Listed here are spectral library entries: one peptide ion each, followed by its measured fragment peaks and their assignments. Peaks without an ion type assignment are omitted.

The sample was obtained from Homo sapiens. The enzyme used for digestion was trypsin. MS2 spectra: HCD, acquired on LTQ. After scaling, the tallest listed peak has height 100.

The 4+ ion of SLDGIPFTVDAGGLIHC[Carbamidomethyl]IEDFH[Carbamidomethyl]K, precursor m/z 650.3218
110.071 (11)[imm(H)]  120.081 (23)[imm(F)]  129.102 (6)[y1-H2O]  147.113 (9)[y1]  173.128 (100)[a2]
201.123 (38)[b2]  215.103 (5)[int(VD)]  217.133 (29)[int(PF-CO)]  244.093 (23)[int(DAG)]  245.128 (22)[int(PF)]
286.140 (9)[int(LDG)]  301.114 (13)[int(DAGG)]  316.150 (14)[b3]  328.166 (22)[int(PFT-H2O)]  341.192 (20)[y2]
346.176 (18)[int(PFT)]  355.160 (9)[b4-H2O]  373.171 (22)[b4]  488.261 (17)[y3]  560.270 (11)[int(PFTVD)]
571.756 (22)[y8++]  603.290 (6)[y4]  628.295 (7)[y9++]  713.348 (8)[y11++]  732.325 (10)[y5]
741.862 (15)[y12++]  777.380 (16)[y13++]  825.884 (5)[y14-H2O++]  826.385 (7)[y14-NH3++]  834.893 (27)[y14++]
845.415 (10)[y6]  884.426 (9)[y15++]  884.928 (12)[y15++ isotope]  934.946 (11)[y16++]  1005.444 (29)[y7]
1008.484 (7)[y17++]  1142.505 (39)[y8]  1255.591 (10)[y9]
Reliability: probable, 90%